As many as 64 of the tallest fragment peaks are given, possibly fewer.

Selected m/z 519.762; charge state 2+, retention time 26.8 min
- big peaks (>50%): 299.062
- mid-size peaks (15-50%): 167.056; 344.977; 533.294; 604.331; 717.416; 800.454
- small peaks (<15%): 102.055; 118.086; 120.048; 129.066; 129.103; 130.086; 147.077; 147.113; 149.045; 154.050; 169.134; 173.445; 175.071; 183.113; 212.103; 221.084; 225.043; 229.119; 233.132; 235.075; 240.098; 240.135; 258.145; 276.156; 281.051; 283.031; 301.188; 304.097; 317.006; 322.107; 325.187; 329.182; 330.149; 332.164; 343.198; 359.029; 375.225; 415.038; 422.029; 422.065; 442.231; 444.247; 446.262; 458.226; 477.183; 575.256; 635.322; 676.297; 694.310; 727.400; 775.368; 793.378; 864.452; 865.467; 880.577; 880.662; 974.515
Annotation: 102.055 (immonium E), 129.103 (y1-H2O), 130.086 (y1-NH3), 147.077 (a2), 147.113 (y1), 175.071 (b2), 258.145 (y2-H2O), 276.156 (y2), 304.097 (b3-H2O), 322.107 (b3), 329.182 (internal ASAV), 332.164 (internal M[+15.9949]LA), 343.198 (internal LASA), 375.225 (y3), 442.231 (b5-CH4SO), 446.262 (y4), 533.294 (y5), 575.256 (b6-H2O), 604.331 (y6), 717.416 (y7), 800.454 (y8-CH4SO), 864.452 (y8)
First choice: SSM[+15.9949]LASAVEK
Reliability: 0.99
Cleavages seen: 8 of 9; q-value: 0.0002; Protein match: Inositol 1,4,5-trisphosphate-gated calcium channel ITPR3 (ITPR3, Q14573); Protein positions: 449-458; Species: Homo sapiens

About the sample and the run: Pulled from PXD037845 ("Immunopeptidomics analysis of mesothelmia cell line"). Taxon: Homo sapiens. No protease step here; the peptides were measured undigested. Data acquired on Orbitrap Fusion.